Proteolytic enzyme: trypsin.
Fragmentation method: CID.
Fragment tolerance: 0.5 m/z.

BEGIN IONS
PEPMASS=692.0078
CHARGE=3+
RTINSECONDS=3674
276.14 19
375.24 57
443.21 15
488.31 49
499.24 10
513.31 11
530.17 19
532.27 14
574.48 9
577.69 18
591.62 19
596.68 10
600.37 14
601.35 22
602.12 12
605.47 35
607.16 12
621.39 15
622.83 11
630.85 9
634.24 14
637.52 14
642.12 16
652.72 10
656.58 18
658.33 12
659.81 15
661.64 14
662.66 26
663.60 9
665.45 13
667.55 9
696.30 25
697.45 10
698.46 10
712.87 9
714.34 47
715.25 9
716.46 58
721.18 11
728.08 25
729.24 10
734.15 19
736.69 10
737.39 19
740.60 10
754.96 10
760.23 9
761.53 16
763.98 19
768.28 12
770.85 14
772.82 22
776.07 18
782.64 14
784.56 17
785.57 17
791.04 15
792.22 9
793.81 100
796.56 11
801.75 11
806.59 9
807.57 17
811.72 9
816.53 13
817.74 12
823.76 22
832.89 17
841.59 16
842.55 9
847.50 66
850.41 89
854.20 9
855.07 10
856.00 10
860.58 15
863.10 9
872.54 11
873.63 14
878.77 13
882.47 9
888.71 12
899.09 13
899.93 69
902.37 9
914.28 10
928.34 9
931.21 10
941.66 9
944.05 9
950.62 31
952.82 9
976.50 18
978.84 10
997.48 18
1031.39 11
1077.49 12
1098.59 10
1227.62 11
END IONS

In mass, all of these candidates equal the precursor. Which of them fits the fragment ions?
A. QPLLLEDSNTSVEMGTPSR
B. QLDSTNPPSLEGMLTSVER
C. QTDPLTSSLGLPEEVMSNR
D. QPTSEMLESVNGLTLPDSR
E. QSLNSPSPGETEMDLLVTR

Chosen: E (QSLNSPSPGETEMDLLVTR).

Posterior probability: 99%
Labelled peaks: 793.81 b15^2, 850.41 b16^2, 899.93 b17^2, 847.50 y7, 716.46 y6, 375.24 y3, 488.31 y4, 714.34 b7, 605.47 b12-H2O^2, 950.62 b18^2, 696.30 b7-H2O, 772.82 y14^2, 601.35 y5, 530.17 b5, 737.39 b14^2, 276.14 y2, 976.50 y8, 997.48 b10, 443.21 b4, 873.63 y16^2, 816.53 y15^2, 1077.49 y9, 1227.62 b12, 1098.59 b11, 499.24 b10^2, 697.45 b7-H2O+i, 715.25 b7+i